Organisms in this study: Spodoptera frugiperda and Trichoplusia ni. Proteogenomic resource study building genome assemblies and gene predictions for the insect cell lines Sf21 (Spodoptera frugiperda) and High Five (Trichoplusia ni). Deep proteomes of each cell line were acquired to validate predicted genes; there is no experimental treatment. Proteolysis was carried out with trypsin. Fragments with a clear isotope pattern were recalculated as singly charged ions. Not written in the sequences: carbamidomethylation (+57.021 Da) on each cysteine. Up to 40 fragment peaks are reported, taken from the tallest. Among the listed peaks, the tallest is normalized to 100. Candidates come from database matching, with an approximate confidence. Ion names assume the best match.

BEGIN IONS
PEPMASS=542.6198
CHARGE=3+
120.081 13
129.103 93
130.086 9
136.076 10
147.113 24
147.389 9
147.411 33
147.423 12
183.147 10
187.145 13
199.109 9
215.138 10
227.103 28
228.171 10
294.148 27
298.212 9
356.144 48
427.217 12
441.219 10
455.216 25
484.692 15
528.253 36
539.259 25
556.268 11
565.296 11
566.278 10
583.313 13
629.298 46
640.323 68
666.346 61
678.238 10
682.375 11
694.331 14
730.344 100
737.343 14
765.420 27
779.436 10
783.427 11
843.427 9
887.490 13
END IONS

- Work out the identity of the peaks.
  {"y1 +K": 147.11, "y2 +M(+15.99)": 294.15, "y3 +F": 441.22, "y4 +S": 528.25, "y5 +T": 629.30, "y6 +T": 730.34, "y7 +L": 843.43, "b2 +VK": 228.17, "b5 +PEE": 583.31, "b6 +V": 682.38, "b7 +T": 783.43, "y1-H2O": 129.10, "y1-NH3": 130.09, "y6-CH4SO": 666.35, "y7-CH4SO": 779.44, "b5-H2O": 565.30, "b5-NH3": 566.28, "b7-H2O": 765.42, "internal PEE": 356.14, "internal PEEV": 455.22, "imm. F": 120.08}

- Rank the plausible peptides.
  VKPEEVTLTTSFM(+15.99)K (confidence 0.99)

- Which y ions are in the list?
  y1, y2, y3, y4, y5, y6 and y7.